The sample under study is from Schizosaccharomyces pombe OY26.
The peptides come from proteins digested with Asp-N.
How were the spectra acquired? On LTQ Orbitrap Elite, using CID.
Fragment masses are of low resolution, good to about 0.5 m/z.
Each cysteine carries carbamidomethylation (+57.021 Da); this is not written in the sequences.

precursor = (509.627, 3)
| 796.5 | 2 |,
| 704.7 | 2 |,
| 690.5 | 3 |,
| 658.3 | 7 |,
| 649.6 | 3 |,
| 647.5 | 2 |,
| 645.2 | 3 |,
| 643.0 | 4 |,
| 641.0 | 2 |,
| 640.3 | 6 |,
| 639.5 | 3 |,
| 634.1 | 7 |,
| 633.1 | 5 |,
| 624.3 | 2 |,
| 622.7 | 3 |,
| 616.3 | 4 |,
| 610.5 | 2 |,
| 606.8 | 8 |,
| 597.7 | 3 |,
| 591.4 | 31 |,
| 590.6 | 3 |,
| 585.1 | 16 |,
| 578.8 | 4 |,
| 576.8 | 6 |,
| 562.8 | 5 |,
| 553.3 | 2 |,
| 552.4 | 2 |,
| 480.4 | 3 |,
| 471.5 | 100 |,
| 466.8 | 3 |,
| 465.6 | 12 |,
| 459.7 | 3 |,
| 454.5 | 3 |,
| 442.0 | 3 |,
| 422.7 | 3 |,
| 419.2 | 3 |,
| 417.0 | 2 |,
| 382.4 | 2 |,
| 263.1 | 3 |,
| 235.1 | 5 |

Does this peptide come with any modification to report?
Negative.

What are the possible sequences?
DPARLPNFKVKIE
Conf.: 85%
Other candidates: PARLPNFKVKIED - 15%

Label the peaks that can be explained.
382.4 -> y(6) 2+, 465.6 -> y(12)-H2O 3+, 471.5 -> y(12) 3+, 553.3 -> b(5), 616.3 -> y(5), 690.5 -> b(12) 2+

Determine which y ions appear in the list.
y5, y6 and y12.

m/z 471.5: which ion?
m/z: 471.5 | Ion: y(12) 3+ | Description: the last 12 residues (PARLPNFKVKIE), charge 3+

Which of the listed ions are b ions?
b5 and b12.